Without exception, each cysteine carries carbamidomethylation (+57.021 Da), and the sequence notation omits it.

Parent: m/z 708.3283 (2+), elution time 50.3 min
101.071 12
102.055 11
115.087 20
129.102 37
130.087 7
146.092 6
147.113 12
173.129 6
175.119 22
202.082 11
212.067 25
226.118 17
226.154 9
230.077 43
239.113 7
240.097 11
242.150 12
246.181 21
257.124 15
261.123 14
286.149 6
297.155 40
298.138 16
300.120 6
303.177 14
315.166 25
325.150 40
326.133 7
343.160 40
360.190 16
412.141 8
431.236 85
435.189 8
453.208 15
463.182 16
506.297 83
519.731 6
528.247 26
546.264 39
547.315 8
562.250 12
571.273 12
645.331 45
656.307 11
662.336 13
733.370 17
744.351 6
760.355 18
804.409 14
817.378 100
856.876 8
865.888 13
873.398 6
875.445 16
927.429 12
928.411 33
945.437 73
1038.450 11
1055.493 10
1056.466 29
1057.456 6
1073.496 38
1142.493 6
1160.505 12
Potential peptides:
1. [+27.9949]-NSLQQGDVDGAQR: 75%
2. NS[+27.9949]LQQGDVDGAQR: 15%
Precursor neutral mass: 1414.642 Da
Marked peaks for the leading candidate:
175.12,y1
303.18,y2
431.24,y4
546.26,y5
645.33,y6
760.36,y7
817.38,y8
945.44,y9
1073.50,y10
230.08,b2
343.16,b3
286.15,y2-NH3
528.25,y5-H2O
927.43,y9-H2O
928.41,y9-NH3
1055.49,y10-H2O
1056.47,y10-NH3
212.07,b2-H2O
325.15,b3-H2O
326.13,b3-NH3
453.21,b4-H2O
202.08,a2
315.17,a3
242.15,internal LQ
257.12,internal QQ
101.07,Q immonium

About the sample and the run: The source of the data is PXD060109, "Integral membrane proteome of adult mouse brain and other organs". Source species: Mus musculus. Sample details: genotype: wild type; material: forebrain; extract: integral membrane fraction (carbonate-extracted); time: adult. Proteins were digested with trypsin.